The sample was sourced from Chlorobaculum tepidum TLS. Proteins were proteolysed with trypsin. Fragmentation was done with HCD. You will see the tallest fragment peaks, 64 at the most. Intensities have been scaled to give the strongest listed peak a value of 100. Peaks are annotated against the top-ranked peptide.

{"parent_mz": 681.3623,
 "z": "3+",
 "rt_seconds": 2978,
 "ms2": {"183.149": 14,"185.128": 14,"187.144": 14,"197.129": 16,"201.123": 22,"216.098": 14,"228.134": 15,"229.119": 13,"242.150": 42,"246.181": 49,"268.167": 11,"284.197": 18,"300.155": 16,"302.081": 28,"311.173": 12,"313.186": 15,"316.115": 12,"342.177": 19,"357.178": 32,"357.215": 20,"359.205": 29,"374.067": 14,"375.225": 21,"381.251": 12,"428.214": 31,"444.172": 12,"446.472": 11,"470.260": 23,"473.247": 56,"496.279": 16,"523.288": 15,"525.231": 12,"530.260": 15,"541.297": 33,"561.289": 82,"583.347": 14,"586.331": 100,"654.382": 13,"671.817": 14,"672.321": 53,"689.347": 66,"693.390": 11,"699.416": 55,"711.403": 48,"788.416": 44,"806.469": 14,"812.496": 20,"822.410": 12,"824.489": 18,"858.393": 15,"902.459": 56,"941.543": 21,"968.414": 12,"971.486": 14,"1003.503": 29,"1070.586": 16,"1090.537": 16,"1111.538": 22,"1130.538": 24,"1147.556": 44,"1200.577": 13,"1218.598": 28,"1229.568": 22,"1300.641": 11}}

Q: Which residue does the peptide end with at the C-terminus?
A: That is lysine (K).

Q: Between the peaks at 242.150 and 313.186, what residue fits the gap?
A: A residue mass of 71.037, that of alanine (A), matches the observed gap of 71.036.

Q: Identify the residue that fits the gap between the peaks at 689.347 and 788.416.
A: Measured gap 99.069 versus residue mass 99.068: a match to valine (V).

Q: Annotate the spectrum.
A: 561.29 (y5); 689.35 (y6); 902.46 (y8); 672.32 (y6-NH3); 246.18 (y2); 711.40 (b8); 1147.56 (y11); 788.42 (y7); 242.15 (b3); 541.30 (b6); 357.18 (int(GLAD)); 428.21 (b5); 1003.50 (y9); 1218.60 (y12); 1130.54 (y11-NH3); 201.12 (int(DI-CO)); 375.23 (y3); 357.22 (y3-H2O); 342.18 (int(NVQ)); 824.49 (b9); 284.20 (int(ILG)); 1090.54 (y10); 300.16 (int(LAD)); 313.19 (b4); 523.29 (b6-H2O); 228.13 (int(VQ)); 216.10 (int(TN)); 185.13 (int(LA)); 1200.58 (y12-H2O); 229.12 (int(DI)); 654.38 (b7); 316.12 (int(GEE)); 444.17 (int(QGEE)); 693.39 (b8-H2O)

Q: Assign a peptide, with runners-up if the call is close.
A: AGLADILGLAGSTNVQGEEVK (secure)

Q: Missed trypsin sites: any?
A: Zero missed sites.

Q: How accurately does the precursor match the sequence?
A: The m/z should be 681.3637 in theory, so the error is -2.0 ppm.

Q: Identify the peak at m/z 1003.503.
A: m/z 1003.503 corresponds to y9, i.e. the last 9 residues (TNVQGEEVK), charge 1+.